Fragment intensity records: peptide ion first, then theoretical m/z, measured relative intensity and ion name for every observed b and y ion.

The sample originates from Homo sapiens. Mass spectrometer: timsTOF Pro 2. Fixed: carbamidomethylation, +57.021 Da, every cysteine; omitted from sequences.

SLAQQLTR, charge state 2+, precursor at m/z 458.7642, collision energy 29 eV
389.251 56 y3
517.309 35 y4
641.362 50 b6
645.368 100 y5
716.405 84 y6

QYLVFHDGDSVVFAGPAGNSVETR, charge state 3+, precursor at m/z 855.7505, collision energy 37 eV
276.167 16 y2
292.129 17 b2
405.209 31 y3
405.213 18 b3
465.736 32 y9^2+
494.246 88 y10^2+
504.278 19 y4
504.282 18 b4
529.765 15 y11^2+
538.246 15 b9^2+
581.762 27 b10^2+
591.310 11 y5
603.299 19 y12^2+
631.296 28 b11^2+
652.833 14 y13^2+
680.830 53 b12^2+
702.367 20 y14^2+
705.353 16 y6
754.364 13 b13^2+
762.374 51 y7
788.409 13 b6
789.883 15 b14^2+
818.394 30 b15^2+
833.411 17 y8
889.421 2 y18^2+
902.439 17 b17^2+
903.436 19 b7
930.464 52 y9
930.949 13 b18^2+
960.457 11 b8
987.485 100 y10
987.971 16 b19^2+
1031.485 7 y20^2+
1031.487 12 b20^2+
1058.522 28 y11
1075.484 10 b9
1137.561 14 y22^2+
1162.516 4 b10
1205.591 18 y12
1261.585 20 b11
1304.659 14 y13
1360.653 14 b12
1507.722 13 b13
1578.759 5 b14
1635.780 14 b15

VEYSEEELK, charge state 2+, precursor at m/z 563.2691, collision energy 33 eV
260.197 31 y2
389.239 32 y3
392.182 57 b3
518.282 49 y4
647.325 30 y5
734.357 77 y6
897.420 100 y7
1026.463 88 y8

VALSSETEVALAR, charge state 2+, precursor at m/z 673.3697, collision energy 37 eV
359.240 40 y3
371.229 44 b4
430.277 63 y4
529.346 55 y5
658.388 48 y6
688.351 28 b7
759.436 91 y7
817.394 36 b8
888.479 26 y8
916.462 43 b9
975.511 72 y9
987.499 27 b10
1062.543 100 y10
1175.627 61 y11
1246.664 10 y12

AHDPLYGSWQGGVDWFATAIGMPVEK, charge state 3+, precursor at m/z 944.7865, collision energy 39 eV
324.130 39 b3
421.183 77 b4
472.277 87 y4
508.776 64 y10^2+
534.267 41 b5
582.310 84 y11^2+
603.317 59 y5
606.775 56 b11^2+
635.286 61 b12^2+
660.339 69 y6
675.350 50 y12^2+
684.820 50 b13^2+
697.330 36 b6
742.334 68 b14^2+
754.352 55 b7
773.423 61 y7
835.373 70 b15^2+
841.384 41 b8
844.460 54 y8
908.908 54 b16^2+
944.426 28 b17^2+
945.507 41 y9
994.950 100 b18^2+
1016.544 61 y10
1027.463 34 b9
1030.469 57 b19^2+
1087.010 48 b20^2+
1115.521 52 b21^2+
1150.046 31 y21^2+
1155.522 43 b10
1163.613 59 y11
1181.042 45 b22^2+
1212.543 38 b11
1269.565 36 b12
1368.633 17 b13
1483.660 52 b14

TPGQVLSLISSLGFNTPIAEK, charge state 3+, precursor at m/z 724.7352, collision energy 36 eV
557.329 83 y5
596.340 99 b6
683.372 100 b7
772.420 25 y7
796.456 72 b8
919.488 67 y8
976.510 72 y9
1263.658 47 y12

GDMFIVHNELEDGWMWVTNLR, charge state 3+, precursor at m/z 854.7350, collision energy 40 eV
288.203 13 y2
304.096 21 b3
394.724 14 y6^2+
402.246 20 y3
451.165 8 b4
460.245 17 y7^2+
503.294 24 y4
522.234 16 b9^2+
564.249 8 b5
578.776 14 b10^2+
602.362 17 y5
643.298 37 b11^2+
700.811 24 b12^2+
729.322 14 b13^2+
788.441 100 y6
800.376 13 b7
822.362 10 b14^2+
914.419 10 b8
919.482 11 y7
950.444 8 y15^2+
980.921 12 b16^2+
1043.462 9 b9
1105.561 14 y8
1156.546 12 b10
1162.583 8 y9
1277.609 14 y10
1285.588 12 b11
1400.615 2 b12
1406.652 12 y11
1457.637 14 b13